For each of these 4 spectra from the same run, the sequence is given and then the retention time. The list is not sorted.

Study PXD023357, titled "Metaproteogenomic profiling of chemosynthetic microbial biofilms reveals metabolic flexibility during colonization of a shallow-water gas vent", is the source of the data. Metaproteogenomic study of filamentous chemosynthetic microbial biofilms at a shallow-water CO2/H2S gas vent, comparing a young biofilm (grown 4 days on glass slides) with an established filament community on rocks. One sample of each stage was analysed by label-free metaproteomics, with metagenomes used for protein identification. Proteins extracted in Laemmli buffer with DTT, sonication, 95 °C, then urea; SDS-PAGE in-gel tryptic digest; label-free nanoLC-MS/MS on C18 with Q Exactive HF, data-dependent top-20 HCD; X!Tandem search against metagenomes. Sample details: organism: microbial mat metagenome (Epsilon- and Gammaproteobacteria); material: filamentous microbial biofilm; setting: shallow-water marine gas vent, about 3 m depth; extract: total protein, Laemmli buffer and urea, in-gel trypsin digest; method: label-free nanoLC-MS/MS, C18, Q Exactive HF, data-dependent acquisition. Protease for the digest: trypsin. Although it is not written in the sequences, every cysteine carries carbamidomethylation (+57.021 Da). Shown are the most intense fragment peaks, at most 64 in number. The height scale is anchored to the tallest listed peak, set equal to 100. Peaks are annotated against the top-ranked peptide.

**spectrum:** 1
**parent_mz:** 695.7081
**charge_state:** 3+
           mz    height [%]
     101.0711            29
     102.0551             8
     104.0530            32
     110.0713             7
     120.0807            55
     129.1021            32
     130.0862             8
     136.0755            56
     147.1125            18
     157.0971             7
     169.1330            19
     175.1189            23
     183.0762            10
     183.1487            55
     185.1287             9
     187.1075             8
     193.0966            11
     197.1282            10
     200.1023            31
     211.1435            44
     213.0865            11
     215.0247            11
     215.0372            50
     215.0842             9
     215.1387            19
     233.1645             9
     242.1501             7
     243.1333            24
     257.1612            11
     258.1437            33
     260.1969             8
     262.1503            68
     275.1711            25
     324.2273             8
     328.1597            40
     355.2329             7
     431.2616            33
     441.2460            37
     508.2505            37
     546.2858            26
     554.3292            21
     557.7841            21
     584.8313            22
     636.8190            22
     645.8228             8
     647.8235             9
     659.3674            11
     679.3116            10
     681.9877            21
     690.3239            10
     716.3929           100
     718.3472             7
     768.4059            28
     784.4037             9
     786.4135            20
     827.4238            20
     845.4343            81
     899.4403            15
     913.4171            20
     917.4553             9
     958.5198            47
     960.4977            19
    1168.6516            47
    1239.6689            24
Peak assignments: y_1 at 147.1125; y_2 at 275.1711; y_4 at 431.2616; y_5 at 546.2858; y_6 at 659.3674; y_7 at 716.3929; y_8 at 845.4343; y_9 at 958.5198; y_11 at 1168.6516; y_11(2+) at 584.8313; b_2 at 258.1437; y_1-18 at 129.1021; y_1-17 at 130.0862; y_2-18 at 257.1612; y_8-18 at 827.4238; int. PLL at 324.2273; immonium Q at 101.0711; immonium E at 102.0551; immonium M at 104.0530
Likeliest peptide: KEQSVITMPLLEGLDGVQK
Probability: 90%
Retention time: 148.8 min

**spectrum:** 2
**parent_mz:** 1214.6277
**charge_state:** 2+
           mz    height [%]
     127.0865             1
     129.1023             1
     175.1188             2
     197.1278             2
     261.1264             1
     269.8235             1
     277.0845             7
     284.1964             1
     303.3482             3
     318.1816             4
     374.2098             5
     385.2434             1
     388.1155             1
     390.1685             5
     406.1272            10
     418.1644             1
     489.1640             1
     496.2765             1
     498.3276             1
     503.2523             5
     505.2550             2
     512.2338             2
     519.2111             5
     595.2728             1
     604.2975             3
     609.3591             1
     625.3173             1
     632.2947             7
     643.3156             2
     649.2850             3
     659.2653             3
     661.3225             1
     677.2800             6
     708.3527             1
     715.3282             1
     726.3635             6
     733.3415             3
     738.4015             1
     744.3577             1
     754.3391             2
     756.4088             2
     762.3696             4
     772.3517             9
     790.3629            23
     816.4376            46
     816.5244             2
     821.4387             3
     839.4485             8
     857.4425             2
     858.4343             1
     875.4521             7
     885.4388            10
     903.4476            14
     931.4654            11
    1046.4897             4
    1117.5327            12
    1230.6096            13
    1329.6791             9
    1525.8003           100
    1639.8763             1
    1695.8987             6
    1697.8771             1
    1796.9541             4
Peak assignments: y_1 at 175.1188; y_4 at 505.2550; y_7 at 816.4376; y_8 at 931.4654; y_9 at 1046.4897; y_10 at 1117.5327; y_11 at 1230.6096; y_12 at 1329.6791; y_14 at 1525.8003; y_16 at 1695.8987; y_17 at 1796.9541; b_3 at 374.2098; b_4 at 503.2523; b_5 at 632.2947; b_6 at 733.3415; b_7 at 790.3629; b_8 at 903.4476; y_16-18(2+) at 839.4485; b_6-18 at 715.3282; b_7-64 at 726.3635; b_7-18 at 772.3517; b_8-18 at 885.4388; a_5 at 604.2975; a_7 at 762.3696; a_8 at 875.4521; int. PV at 197.1278; int. LM[Oxidation] at 261.1264; int. M[Oxidation]E at 277.0845; int. VIA at 284.1964; int. M[Oxidation]EE-18 at 388.1155; int. LM[Oxidation]E at 390.1685; int. M[Oxidation]EE at 406.1272; int. LM[Oxidation]EE at 519.2111
Likeliest peptide: LLM[Oxidation]EETGIPVVIADDPLTCVAR
Probability: 99%
Retention time: 142.9 min

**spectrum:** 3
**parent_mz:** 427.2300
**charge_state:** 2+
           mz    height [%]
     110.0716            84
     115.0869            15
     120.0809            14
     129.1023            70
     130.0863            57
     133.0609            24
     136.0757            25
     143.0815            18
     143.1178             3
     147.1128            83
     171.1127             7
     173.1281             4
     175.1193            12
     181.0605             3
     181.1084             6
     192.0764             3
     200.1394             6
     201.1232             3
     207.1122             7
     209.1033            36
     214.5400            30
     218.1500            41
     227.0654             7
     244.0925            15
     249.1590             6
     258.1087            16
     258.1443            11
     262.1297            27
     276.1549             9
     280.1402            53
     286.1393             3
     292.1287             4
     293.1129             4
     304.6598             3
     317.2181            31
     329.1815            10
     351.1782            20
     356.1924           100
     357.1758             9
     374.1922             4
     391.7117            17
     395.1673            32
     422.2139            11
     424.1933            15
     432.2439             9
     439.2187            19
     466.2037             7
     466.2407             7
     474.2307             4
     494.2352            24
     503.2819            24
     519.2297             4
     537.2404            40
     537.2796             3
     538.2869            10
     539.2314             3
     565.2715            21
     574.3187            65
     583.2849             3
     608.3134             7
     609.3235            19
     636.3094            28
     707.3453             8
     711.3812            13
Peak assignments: y_1 at 147.1128; y_2 at 218.1500; y_3 at 317.2181; y_4 at 432.2439; y_5 at 503.2819; y_6 at 574.3187; y_7 at 711.3812; y_7(2+) at 356.1924; y_8(2+) at 391.7117; b_2 at 143.0815; b_3 at 280.1402; b_4 at 351.1782; b_5 at 422.2139; b_6 at 537.2404; b_7 at 636.3094; b_8 at 707.3453; y_1-18 at 129.1023; y_1-17 at 130.0863; y_2-18 at 200.1394; y_2-17 at 201.1232; b_3-18 at 262.1297; b_6-18 at 519.2297; a_2 at 115.0869; a_7 at 608.3134; int. VA-28 at 143.1178; int. VA at 171.1127; int. AH-28 at 181.1084; int. AH at 209.1033; int. AAD at 258.1087; int. ADV at 286.1393; int. AADV at 357.1758; int. HAAD at 395.1673; immonium H at 110.0716
Likeliest peptide: AAHAADVAK
Probability: 99%
Retention time: 29.3 min

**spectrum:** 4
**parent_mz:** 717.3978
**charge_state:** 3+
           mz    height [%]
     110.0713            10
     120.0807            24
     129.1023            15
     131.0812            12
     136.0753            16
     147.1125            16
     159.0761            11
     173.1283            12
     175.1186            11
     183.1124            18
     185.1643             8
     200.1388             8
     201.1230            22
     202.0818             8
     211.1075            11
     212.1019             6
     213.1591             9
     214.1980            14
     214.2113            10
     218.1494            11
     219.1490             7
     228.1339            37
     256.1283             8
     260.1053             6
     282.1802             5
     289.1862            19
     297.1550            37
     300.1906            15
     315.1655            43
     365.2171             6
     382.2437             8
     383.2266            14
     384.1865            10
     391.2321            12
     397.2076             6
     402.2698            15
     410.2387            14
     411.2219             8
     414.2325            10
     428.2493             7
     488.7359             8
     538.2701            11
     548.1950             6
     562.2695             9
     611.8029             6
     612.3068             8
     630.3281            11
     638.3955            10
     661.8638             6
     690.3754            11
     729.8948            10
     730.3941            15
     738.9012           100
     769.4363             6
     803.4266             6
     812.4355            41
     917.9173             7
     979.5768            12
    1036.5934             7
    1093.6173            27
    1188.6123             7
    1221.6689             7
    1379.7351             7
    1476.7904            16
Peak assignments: y_1 at 147.1125; y_2 at 218.1494; y_3 at 289.1862; y_4 at 402.2698; y_6 at 638.3955; y_7 at 769.4363; y_9 at 979.5768; y_10 at 1036.5934; y_11 at 1093.6173; y_12 at 1221.6689; y_13(2+) at 661.8638; y_14 at 1379.7351; y_14(2+) at 690.3754; y_15 at 1476.7904; y_15(2+) at 738.9012; y_16(2+) at 812.4355; b_2 at 228.1339; b_3 at 315.1655; b_4 at 428.2493; y_1-18 at 129.1023; y_2-17 at 201.1230; y_15-18(2+) at 729.8948; y_15-17(2+) at 730.3941; y_16-18(2+) at 803.4266; b_2-17 at 211.1075; b_3-18 at 297.1550; b_4-18 at 410.2387; b_4-17 at 411.2219; a_2 at 200.1388; int. GT-28 at 131.0812; int. GT at 159.0761; int. LV-28 at 185.1643; int. NS at 202.0818; int. GGP at 212.1019; int. LV at 213.1591; int. PGT at 256.1283; int. SLV-18 at 282.1802; int. SLV at 300.1906; int. PGTQ at 384.1865; int. NSLV at 414.2325; immonium H at 110.0713; immonium F at 120.0807
Likeliest peptide: LNSLVFPGTQGGPLMHVIAAK
Probability: 99%
Retention time: 136.2 min